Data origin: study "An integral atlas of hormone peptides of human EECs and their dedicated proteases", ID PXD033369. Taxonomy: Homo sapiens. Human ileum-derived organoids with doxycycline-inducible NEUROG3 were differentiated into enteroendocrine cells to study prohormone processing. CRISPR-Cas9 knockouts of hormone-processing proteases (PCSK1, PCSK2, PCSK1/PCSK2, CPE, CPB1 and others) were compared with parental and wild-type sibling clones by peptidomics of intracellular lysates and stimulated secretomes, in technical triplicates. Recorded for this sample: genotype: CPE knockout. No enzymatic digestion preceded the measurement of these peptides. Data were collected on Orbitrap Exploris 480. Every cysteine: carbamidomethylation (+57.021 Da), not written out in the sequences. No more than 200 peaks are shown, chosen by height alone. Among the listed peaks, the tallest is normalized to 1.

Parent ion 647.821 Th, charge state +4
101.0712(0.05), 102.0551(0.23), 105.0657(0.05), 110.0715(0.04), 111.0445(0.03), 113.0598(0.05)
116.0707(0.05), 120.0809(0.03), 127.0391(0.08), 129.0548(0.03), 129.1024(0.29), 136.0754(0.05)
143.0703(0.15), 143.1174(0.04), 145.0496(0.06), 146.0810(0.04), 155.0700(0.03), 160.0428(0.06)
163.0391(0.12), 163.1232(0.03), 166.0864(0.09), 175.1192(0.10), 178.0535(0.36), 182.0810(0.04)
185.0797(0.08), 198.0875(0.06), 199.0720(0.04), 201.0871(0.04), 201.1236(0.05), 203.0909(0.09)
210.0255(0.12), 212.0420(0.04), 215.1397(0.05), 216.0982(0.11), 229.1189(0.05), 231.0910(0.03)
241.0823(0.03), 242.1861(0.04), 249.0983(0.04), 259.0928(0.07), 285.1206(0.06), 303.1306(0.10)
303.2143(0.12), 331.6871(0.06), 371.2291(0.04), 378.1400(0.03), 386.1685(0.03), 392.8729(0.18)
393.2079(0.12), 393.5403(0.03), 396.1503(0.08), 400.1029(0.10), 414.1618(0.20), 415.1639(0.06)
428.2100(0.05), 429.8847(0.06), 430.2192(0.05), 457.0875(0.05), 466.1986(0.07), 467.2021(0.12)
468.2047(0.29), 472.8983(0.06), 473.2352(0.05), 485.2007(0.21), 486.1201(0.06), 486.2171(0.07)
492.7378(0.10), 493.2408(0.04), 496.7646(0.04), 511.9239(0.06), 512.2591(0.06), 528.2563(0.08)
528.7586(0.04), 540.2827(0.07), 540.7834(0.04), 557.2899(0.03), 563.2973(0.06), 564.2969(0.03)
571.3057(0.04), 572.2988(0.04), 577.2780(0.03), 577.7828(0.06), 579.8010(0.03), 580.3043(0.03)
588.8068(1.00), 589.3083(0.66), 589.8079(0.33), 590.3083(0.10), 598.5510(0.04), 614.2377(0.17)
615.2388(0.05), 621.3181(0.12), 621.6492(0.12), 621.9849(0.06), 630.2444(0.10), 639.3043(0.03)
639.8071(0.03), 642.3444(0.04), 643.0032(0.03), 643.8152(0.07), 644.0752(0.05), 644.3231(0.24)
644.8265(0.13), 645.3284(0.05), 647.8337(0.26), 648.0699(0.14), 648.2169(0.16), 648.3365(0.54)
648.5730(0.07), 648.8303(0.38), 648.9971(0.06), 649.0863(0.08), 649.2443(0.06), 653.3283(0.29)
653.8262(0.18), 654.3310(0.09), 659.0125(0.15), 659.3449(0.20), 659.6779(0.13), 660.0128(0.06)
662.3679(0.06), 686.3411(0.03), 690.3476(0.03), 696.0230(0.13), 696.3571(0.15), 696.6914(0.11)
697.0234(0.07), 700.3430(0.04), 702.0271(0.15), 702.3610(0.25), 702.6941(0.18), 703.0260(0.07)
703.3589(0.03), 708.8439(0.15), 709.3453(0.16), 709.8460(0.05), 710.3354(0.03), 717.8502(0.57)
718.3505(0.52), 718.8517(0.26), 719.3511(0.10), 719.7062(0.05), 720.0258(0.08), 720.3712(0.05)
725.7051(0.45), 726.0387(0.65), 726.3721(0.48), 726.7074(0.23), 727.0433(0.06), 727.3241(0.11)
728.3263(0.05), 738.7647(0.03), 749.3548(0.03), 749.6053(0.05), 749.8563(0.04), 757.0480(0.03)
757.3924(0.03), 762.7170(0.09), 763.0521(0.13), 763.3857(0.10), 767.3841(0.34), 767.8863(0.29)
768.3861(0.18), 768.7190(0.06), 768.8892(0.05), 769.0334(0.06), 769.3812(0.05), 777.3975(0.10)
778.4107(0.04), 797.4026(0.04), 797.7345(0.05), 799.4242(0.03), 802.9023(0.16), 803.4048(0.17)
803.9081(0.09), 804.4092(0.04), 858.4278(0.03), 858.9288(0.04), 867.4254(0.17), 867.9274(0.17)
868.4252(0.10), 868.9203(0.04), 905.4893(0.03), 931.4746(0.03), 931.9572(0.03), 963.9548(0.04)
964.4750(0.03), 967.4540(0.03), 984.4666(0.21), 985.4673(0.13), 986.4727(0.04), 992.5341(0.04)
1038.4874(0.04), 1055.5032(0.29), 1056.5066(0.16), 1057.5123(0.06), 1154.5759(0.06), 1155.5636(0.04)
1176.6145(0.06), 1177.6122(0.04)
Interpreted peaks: 175.1192 y1 | 303.2143 y2 | 563.2973 y4 | 662.3679 y5 | 331.6871 y5++ | 777.3975 y6 | 905.4893 y7 | 496.7646 y8++ | 540.2827 y9++ | 1176.6145 y10 | 588.8068 y10++ | 392.8729 y10+++ | 653.3283 y11++ | 717.8502 y12++ | 767.3841 y13++ | 511.9239 y13+++ | 802.9023 y14++ | 867.4254 y15++ | 931.4746 y16++ | 621.3181 y16+++ | 659.0125 y17+++ | 702.0271 y18+++ | 725.7051 y19+++ | 797.4026 y21+++ | 199.0720 b2 | 414.1618 b4 | 485.2007 b5 | 614.2377 b6 | 727.3241 b7 | 984.4666 b9 | 492.7378 b9++ | 1055.5032 b10 | 528.2563 b10++ | 1154.5759 b11 | 963.9548 b18++ | 579.8010 y10-H2O++ | 644.3231 y11-H2O++ | 708.8439 y12-H2O++ | 396.1503 b4-H2O | 386.1685 a4 | 198.0875 internal-SQ-H2O | 201.0871 internal-AE | 201.1236 internal-VE-CO | 216.0982 internal-SQ | 229.1189 internal-VE | 241.0823 internal-EE-H2O | 242.1861 internal-LK | 259.0928 internal-EE | 285.1206 internal-SSQ-H2O | 303.1306 internal-SSQ | 371.2291 internal-ELK | 101.0712 Imm-Q | 102.0551 Imm-E | 393.2079 y10+++ iso1 | 393.5403 y10+++ iso2 | 415.1639 b4 iso1 | 493.2408 b9++ iso1 | 512.2591 y13+++ iso1 | 528.7586 b10++ iso1 | 540.7834 y9++ iso1 | 564.2969 y4 iso1 | 580.3043 y10-H2O++ iso1 | 589.3083 y10++ iso1 | 589.8079 y10++ iso2 | 590.3083 y10++ iso3 | 615.2388 b6 iso1 | 621.6492 y16+++ iso1 | 621.9849 y16+++ iso2 | 644.8265 y11-H2O++ iso1 | 645.3284 y11-H2O++ iso2 | 653.8262 y11++ iso1 | 654.3310 y11++ iso2 | 659.3449 y17+++ iso1 | 659.6779 y17+++ iso2 | 660.0128 y17+++ iso3 | 702.3610 y18+++ iso1 | 702.6941 y18+++ iso2 | 703.0260 y18+++ iso3 | 709.3453 y12-H2O++ iso1 | 709.8460 y12-H2O++ iso2 | 718.3505 y12++ iso1 | 718.8517 y12++ iso2 | 719.3511 y12++ iso3 | 726.0387 y19+++ iso1 | 726.3721 y19+++ iso2 | 726.7074 y19+++ iso3 | 728.3263 b7 iso1 | 767.8863 y13++ iso1 | 768.3861 y13++ iso2 | 768.8892 y13++ iso3 | 797.7345 y21+++ iso1 | 803.4048 y14++ iso1 | 803.9081 y14++ iso2 | 804.4092 y14++ iso3 | 867.9274 y15++ iso1 | 868.4252 y15++ iso2 | 868.9203 y15++ iso3 | 985.4673 b9 iso1 | 986.4727 b9 iso2 | 1056.5066 b10 iso1 | 1057.5123 b10 iso2 | 1177.6122 y10 iso1
Best candidate: [Gln->pyro-Glu]-QSSQAELKEAVEEPSSKDVMEKR
Confidence: 0.99
Formula: C107H178N30O42S
Matched intensity: 66%
Cleavages seen: 19 of 22
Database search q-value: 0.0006
Source protein: Chromogranin-A (CHGA, P10645)
Residues: 111-133
Protein's organism: Homo sapiens
Order not fixed by the main ion series: Q1-S2, S3-Q4, M20-E21